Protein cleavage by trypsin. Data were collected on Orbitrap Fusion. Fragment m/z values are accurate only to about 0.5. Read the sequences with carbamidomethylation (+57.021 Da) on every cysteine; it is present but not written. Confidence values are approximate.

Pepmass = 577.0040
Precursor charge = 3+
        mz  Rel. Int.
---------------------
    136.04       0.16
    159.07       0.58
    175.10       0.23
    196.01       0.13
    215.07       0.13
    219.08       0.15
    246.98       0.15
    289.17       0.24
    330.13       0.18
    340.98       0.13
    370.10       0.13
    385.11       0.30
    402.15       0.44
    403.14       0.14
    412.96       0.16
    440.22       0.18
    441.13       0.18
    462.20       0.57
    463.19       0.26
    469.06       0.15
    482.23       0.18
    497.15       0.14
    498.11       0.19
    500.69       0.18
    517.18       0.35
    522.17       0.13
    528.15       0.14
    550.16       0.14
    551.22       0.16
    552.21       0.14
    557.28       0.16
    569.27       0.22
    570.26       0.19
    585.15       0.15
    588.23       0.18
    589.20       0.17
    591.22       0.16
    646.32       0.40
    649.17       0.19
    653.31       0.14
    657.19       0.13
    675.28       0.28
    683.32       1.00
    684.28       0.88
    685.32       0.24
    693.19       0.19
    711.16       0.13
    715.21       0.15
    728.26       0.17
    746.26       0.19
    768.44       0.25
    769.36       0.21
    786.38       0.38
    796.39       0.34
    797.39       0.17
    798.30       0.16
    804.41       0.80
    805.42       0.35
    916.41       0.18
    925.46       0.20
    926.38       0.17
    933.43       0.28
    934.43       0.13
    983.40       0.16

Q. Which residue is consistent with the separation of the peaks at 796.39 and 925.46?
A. The spacing comes out at 129.07. That corresponds to glutamate (E), residue mass 129.04.

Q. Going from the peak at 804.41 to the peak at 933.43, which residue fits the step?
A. The match is glutamate (E): gap 129.02, residue mass 129.04.

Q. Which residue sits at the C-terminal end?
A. R = arginine.

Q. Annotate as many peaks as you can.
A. 175.10: y1, 462.20: y4, 646.32: y6, 804.41: y8, 933.43: y9, 482.23: b4, 569.27: b5, 683.32: b6, 796.39: b7, 925.46: b8, 557.28: y5-H2O, 916.41: y9-NH3, 768.44: a7, 728.26: b14^2 or y14-H2O^2, 797.39: b7 13C, 805.42: y8 13C, 934.43: y9 13C

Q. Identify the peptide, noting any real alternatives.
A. RVLLSNLEGTAITSVR (0.99)

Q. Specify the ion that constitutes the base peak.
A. m/z 683.32 is b6: the first 6 residues (RVLLSN), charge 1+.

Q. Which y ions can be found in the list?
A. y1, y4, y6, y8 and y9.

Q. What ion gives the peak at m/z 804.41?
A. m/z 804.41 is labelled y8, which refers to the last 8 residues (GTAITSVR), charge 1+.

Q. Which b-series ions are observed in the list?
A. b4, b5, b6, b7 and b8.